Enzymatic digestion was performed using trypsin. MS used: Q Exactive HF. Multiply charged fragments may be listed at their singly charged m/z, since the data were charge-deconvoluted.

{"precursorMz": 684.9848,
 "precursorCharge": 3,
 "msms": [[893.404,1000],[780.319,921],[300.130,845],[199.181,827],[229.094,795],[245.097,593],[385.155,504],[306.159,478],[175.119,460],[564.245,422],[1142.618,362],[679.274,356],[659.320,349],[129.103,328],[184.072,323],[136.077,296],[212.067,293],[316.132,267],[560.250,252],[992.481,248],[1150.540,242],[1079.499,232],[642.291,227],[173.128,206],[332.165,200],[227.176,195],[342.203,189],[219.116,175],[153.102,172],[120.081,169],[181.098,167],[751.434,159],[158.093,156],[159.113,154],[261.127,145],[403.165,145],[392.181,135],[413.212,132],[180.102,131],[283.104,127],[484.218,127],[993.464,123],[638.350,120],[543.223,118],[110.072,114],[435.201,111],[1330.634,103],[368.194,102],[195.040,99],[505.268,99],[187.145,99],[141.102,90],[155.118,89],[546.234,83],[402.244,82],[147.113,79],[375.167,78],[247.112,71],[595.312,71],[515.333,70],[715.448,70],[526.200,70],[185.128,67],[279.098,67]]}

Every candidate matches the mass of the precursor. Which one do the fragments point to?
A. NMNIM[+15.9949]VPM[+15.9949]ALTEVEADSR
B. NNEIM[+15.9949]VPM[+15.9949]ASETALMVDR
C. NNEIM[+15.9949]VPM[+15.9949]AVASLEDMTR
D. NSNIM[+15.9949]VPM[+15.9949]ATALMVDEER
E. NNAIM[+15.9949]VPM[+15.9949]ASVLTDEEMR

Answer: E
Matches (b and y ions) = 1 for A, 2 for B, 2 for C, 1 for D and 15 for E.

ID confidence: 99%
Peak identities:
| m/z | ion |
|---|---|
| 158.093 | y1-NH3 |
| 175.119 | y1 |
| 185.128 | int. AI |
| 212.067 | b2-NH3 |
| 219.116 | int. M[+15.9949]V-CO |
| 229.094 | b2 |
| 245.097 | int. PM[+15.9949] |
| 247.112 | int. M[+15.9949]V |
| 261.127 | int. IM[+15.9949] |
| 283.104 | b3-NH3 |
| 300.130 | b3 |
| 306.159 | y2 |
| 316.132 | int. PM[+15.9949]A |
| 332.165 | int. AIM[+15.9949] |
| 403.165 | int. PM[+15.9949]AS |
| 413.212 | b4 |
| 435.201 | y3 |
| 543.223 | b5-NH3 |
| 546.234 | y4-H2O |
| 560.250 | b5 |
| 564.245 | y4 |
| 642.291 | b6-NH3 |
| 659.320 | b6 |
| 679.274 | y5 |
| 780.319 | y6 |
| 893.404 | y7 |
| 992.481 | y8 |
| 1079.499 | y9 |
| 1150.540 | y10 |
| 1330.634 | y12-CH4SO |